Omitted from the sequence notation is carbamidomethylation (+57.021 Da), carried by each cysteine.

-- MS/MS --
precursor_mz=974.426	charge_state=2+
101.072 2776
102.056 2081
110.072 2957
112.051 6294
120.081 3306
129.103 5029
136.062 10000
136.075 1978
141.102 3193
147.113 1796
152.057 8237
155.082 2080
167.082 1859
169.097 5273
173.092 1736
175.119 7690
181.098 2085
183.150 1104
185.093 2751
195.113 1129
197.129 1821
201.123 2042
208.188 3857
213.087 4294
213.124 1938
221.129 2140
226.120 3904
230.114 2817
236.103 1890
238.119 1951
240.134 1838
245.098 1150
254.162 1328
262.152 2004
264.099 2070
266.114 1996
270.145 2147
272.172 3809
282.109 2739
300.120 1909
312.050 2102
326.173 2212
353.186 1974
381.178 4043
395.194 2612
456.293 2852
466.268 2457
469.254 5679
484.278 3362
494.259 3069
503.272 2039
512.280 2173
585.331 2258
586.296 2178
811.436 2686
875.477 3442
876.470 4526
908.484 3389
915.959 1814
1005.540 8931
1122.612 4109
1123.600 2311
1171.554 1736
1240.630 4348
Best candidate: LPDS(+79.97)VPSS(+79.97)PPPEEPLAR, probability 0.70; alternatively LPDS(+79.97)VPS(+79.97)SPPPEEPLAR, probability 0.20; alternatively LPDSVPS(+79.97)S(+79.97)PPPEEPLAR, probability 0.10
These differ only in where the modification sits.
Source protein: Chromatin remodeling factor 5-1 (crf5-1, Q7SAC4)
Residues: 23-39
Protein's organism: Neurospora crassa
Precursor neutral mass: 1946.837 Da
Marked peaks (top candidate):
- 102.06: Imm-E
- 175.12: y1
- 183.15: a2
- 326.17: b3
- 395.19: b4-H3PO4
- 456.29: y4
- 494.26: b5-H3PO4
- 503.27: y9 2+
- 585.33: y5
- 811.44: y7
- 908.48: y8
- 1005.54: y9

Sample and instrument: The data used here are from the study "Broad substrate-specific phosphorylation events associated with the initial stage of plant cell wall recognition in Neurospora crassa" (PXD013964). Sample origin: Neurospora crassa. Conditions of this sample: strain: FGSC 2489; genotype: wild type; medium: Vogel's salts, pre-grown on 2% sucrose; treatment: D-glucose; dose: 2 mM; time: 2 minute; extract: IMAC phosphopeptide enrichment. The digestion used trypsin. Note that the instrument was Q Exactive.